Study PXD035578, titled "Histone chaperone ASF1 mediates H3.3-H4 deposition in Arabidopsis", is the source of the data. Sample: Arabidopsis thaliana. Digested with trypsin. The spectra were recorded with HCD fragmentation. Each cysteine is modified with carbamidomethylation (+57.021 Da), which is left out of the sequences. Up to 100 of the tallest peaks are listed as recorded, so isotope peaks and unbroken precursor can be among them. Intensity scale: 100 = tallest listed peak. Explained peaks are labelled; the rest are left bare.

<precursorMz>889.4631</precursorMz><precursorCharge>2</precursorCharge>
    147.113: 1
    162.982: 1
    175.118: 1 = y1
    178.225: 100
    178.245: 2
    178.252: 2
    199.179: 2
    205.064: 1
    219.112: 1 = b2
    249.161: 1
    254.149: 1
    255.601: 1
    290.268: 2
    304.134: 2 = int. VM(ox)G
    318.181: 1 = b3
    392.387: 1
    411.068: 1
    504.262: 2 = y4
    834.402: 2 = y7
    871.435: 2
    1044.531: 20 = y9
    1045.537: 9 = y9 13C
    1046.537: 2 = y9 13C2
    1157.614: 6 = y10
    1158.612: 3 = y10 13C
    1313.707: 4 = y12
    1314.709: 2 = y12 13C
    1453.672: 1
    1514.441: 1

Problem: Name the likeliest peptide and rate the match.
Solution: FAVM(ox)GVIPLGCLPMTR
Reliability: near certain, 99%